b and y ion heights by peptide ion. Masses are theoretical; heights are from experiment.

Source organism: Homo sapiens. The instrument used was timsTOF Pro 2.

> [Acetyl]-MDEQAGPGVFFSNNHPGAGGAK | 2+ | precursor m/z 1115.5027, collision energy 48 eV
418.128,"75" b3
546.186,"78" b4
557.304,"81" y7
674.245,"100" b6
694.363,"71" y8
808.406,"52" y9
922.449,"36" y10
927.388,"94" b9
1009.481,"21" y11
1074.456,"39" b10
1156.549,"16" y12
1613.782,"7" y17
1673.701,"7" b15

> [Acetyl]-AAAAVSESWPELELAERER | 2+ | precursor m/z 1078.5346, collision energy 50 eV
304.162,"56" y2
426.235,"60" b5
460.263,"53" y3
513.267,"24" b6
660.342,"26" y5
773.426,"100" y6

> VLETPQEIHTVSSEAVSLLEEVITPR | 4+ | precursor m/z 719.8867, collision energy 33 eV
373.219,"48" y3
486.303,"68" y4
585.372,"100" y5
711.367,"73" b13^2+
714.414,"86" y6
775.888,"100" b14^2+
797.404,"72" b7
811.407,"98" b15^2+
843.457,"69" y7
860.941,"72" b16^2+
904.457,"81" b17^2+
910.488,"75" b8
956.541,"43" y8
960.999,"49" b18^2+
1069.625,"47" y9
1156.657,"81" y10

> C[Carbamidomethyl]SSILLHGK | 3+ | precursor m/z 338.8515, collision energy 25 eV
335.102,"46" b3
341.193,"51" y3
454.277,"100" y4
561.270,"46" b5
567.361,"71" y5

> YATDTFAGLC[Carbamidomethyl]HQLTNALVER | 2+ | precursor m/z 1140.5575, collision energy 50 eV
304.162,"100" y2
403.230,"35" y3
516.314,"50" y4
699.298,"37" b6
701.394,"39" y6
770.336,"38" b7
802.442,"30" y7
827.357,"18" b8
915.526,"19" y8
1043.584,"24" y9
1100.472,"49" b10
1180.643,"45" y10
1237.531,"32" b11
1340.674,"6" y11

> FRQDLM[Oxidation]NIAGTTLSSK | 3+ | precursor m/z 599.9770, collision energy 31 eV
147.113,"6" y1
330.677,"66" b5^2+
404.195,"39" b6^2+
461.216,"71" b7^2+
517.758,"68" b8^2+
535.309,"56" y5
547.262,"48" b4
553.277,"34" b9^2+
636.356,"29" y6
660.346,"37" b5
693.378,"36" y7
764.415,"100" y8
807.382,"53" b6
877.499,"45" y9
921.425,"80" b7
991.542,"34" y10
1650.848,"6" y15

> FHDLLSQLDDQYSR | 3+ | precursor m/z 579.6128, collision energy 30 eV
257.126,"16" b4^2+
262.151,"17" y2
285.135,"18" b2
392.167,"16" y6^2+
400.162,"33" b3
421.214,"19" b7^2+
425.214,"32" y3
448.709,"19" y7^2+
477.756,"20" b8^2+
513.246,"100" b4
535.269,"9" b9^2+
553.273,"16" y4
556.254,"24" y9^2+
592.783,"16" b10^2+
626.330,"34" b5
668.300,"8" y5
713.362,"36" b6
783.327,"94" y6
795.381,"13" y13^2+
841.420,"40" b7
896.411,"49" y7
954.504,"12" b8
1024.469,"18" y8
1111.501,"15" y9
1184.558,"9" b10

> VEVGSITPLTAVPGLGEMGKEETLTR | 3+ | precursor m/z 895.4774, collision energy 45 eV
328.187,"70" b3
389.251,"24" y3
472.240,"76" b5
585.324,"99" b6
619.341,"71" y5
686.372,"22" b7
759.385,"49" y14^2+
844.438,"64" y16^2+
894.962,"24" y17^2+
1000.030,"75" y19^2+
1050.554,"66" y20^2+
1064.541,"24" y9
1068.594,"82" b11
1107.096,"54" y21^2+
1150.612,"36" y22^2+
1167.662,"18" b12
1179.123,"100" y23^2+
1193.583,"32" y10
1517.763,"54" y14

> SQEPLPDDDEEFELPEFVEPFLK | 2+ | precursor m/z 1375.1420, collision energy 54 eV
345.140,"58" b3
442.193,"46" b4
504.318,"64" y4
555.277,"100" b5
633.361,"94" y5
767.357,"93" b7
879.497,"40" y7
882.384,"86" b8
1105.593,"36" y9
1218.677,"37" y10
1255.496,"42" b11
1644.691,"10" b14

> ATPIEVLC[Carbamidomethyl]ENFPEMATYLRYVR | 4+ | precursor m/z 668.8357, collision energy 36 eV
512.271,"100" b5
611.340,"44" b6
699.864,"78" y11^2+
706.436,"53" y5
724.424,"80" b7
773.398,"59" y12^2+
894.941,"96" y14^2+
974.956,"64" y15^2+
1031.498,"77" y16^2+
1081.032,"53" y17^2+
1398.720,"7" y11